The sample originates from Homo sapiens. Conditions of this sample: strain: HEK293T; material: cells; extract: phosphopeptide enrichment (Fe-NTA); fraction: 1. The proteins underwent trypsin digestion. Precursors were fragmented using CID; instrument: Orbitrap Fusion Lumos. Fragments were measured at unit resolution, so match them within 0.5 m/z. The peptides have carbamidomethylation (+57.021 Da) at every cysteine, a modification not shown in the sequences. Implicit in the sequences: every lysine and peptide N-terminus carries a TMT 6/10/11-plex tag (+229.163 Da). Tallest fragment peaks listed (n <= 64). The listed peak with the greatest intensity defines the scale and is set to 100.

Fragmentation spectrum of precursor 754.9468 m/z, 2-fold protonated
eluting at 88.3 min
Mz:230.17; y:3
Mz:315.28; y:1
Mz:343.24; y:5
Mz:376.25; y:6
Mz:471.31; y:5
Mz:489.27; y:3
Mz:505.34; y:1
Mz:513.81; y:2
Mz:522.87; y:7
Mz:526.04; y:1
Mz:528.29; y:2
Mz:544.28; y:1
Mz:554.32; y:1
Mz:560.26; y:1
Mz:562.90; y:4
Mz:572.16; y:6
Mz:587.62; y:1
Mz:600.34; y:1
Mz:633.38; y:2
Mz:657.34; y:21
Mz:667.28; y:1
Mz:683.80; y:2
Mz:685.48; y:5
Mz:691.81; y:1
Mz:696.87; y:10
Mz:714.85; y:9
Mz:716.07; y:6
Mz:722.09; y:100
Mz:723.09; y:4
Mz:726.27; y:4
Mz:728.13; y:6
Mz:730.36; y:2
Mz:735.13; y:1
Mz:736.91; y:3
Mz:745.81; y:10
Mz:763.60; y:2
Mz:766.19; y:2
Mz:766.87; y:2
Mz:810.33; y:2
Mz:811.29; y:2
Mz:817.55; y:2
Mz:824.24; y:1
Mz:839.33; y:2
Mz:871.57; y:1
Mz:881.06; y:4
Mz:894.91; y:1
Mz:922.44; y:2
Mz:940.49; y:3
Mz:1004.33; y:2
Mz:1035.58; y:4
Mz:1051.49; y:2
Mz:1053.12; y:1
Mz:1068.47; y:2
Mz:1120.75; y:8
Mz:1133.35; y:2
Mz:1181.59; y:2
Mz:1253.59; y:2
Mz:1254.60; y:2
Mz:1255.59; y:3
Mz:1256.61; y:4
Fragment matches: 376.25: y1, 489.27: y2, 657.34: y4, 343.24: b1, 572.16: b3, 685.48: b4, 726.27: y5-98, 839.33: y6-98, 940.49: y7-98, 1068.47: y8-98, 922.44: b7-98, 1035.58: b8-98, 745.81: precursor-18^2
Sequences that fit:
1) LQTLS(+79.97)PALK, very strong
Modifications: phosphorylation on S5
Explained intensity: 24%
Cleavages seen: 6 of 8
Source protein: Origin recognition complex subunit 1 (ORC1, Q13415)
Location: 283-291
Neutral mass: 1507.879 Da